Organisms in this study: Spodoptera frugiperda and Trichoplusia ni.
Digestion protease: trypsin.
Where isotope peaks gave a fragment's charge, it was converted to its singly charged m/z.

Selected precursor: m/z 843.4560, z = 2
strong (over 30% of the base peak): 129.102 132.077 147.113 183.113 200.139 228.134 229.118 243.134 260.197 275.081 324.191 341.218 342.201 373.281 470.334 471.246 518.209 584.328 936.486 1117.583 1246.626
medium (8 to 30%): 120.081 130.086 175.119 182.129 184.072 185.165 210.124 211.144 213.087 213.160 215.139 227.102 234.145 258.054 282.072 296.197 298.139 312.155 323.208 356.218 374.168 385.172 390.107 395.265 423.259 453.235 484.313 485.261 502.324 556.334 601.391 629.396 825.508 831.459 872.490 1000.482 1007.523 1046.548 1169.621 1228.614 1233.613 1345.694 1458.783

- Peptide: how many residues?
  Residues: 15.

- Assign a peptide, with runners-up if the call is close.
  QVLVEASQSDQQLLK
P(correct): 99%

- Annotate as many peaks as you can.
  129.10 y1-H2O | 130.09 y1-NH3 | 147.11 y1 | 200.14 a2 | 210.12 b2-H2O | 228.13 b2 | 260.20 y2 | 323.21 b3-H2O | 324.19 b3-NH3 | 341.22 b3 | 342.20 internal-LVE | 373.28 y3 | 374.17 internal-ASQS | 423.26 b4-NH3 | 484.31 y4-NH3 | 629.40 y5 | 831.46 y7 | 1046.55 y9 | 1117.58 y10 | 1228.61 y11-H2O | 1246.63 y11 | 1345.69 y12 | 1458.78 y13

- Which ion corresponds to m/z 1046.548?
  Peak m/z 1046.548 -> y9: the last 9 residues (SQSDQQLLK), charge 1+.